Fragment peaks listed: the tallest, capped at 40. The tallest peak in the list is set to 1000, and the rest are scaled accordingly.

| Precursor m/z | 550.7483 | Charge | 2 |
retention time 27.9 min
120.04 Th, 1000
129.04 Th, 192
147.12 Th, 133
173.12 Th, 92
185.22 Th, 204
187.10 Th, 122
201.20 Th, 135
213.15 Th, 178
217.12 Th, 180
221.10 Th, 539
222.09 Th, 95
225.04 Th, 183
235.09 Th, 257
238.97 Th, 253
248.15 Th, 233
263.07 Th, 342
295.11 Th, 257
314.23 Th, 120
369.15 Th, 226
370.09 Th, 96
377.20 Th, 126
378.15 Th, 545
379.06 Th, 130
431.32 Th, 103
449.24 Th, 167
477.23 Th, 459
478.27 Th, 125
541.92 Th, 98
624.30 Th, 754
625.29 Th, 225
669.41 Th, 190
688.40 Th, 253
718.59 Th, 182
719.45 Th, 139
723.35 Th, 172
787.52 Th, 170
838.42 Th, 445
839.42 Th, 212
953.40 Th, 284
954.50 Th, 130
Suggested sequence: FDDVFGGDTK
Confidence: 0.99
Modifications: none | Calculated monoisotopic mass: 1099.4822 Da | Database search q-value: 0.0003 | From protein: Radical SAM domain protein (Ccel_1045, B8I9E7) | Position in protein: 104-113 | Taxon: Ruminiclostridium cellulolyticum | Measured neutral mass: 1099.482 Da | Residues whose order the peaks leave open: F5-D8
Assignments:
m/z 147.12: y1 +K
m/z 248.15: y2 +T
m/z 624.30: y6
m/z 723.35: y7 +V
m/z 838.42: y8 +D
m/z 953.40: y9 +D
m/z 263.07: b2 +FD
m/z 378.15: b3 +D
m/z 129.04: y1-H2O
m/z 235.09: a2
m/z 449.24: a4
m/z 477.23: y5 or b4
m/z 541.92: precursor-H2O^2
m/z 379.06: b3 iso1
m/z 625.29: y6 iso1
m/z 839.42: y8 iso1
m/z 954.50: y9 iso1

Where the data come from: The sample: organism: Ruminiclostridium cellulolyticum + Desulfovibrio vulgaris + Methanospirillum hungatei + Methanosaeta concilii; strain: H10 + Hildenborough + JF-1 + GP6; material: cells (quad-culture cell pellet); medium: modified VM medium with 10 g/L cellulose. The protease used was trypsin. Data were collected with HCD fragmentation on LTQ Orbitrap Elite. MS2 resolution: low (0.5 m/z tolerance).